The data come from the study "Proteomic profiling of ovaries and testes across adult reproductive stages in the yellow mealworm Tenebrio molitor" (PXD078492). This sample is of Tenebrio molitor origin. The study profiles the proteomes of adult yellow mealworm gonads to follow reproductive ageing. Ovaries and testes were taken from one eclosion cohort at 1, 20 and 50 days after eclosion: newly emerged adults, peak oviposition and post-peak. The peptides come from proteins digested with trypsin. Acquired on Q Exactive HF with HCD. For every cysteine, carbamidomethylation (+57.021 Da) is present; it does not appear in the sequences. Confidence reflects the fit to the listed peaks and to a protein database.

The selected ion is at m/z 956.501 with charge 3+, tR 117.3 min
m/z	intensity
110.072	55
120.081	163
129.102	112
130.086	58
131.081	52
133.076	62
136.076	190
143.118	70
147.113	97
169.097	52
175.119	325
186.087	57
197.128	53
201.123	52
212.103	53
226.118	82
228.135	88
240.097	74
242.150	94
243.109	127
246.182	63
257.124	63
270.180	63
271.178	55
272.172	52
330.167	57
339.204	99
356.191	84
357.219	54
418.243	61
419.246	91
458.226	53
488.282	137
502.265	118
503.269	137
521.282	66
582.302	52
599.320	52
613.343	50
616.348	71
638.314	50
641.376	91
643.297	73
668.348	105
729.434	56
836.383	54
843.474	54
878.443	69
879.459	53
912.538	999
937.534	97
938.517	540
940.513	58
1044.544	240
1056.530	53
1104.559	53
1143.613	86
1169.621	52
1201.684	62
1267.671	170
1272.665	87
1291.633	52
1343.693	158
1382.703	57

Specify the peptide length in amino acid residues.
Its length is 26 residues.

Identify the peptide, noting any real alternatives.
TDIQNAAQTLLNQIAEVSNNLQNQVK (confident)

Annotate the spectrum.
147.113: y1; 246.182: y2; 488.282: y4; 616.348: y5; 729.434: y6; 843.474: y7; 1044.544: y9; 1143.613: y10; 1272.665: y11; 1343.693: y12; 330.167: b3; 458.226: b4; 643.297: b6; 1056.530: b10; 1169.621: b11; 129.102: y1-H2O; 130.086: y1-NH3; 357.219: y3-NH3; 599.320: y5-NH3; 257.124: internal NAA; 356.191: internal IQN

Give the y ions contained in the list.
y1, y2, y4, y5, y6, y7, y9, y10, y11 and y12.

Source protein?
Apolipophorin-III (ApoLp-III, X5J679), residues 159 to 184.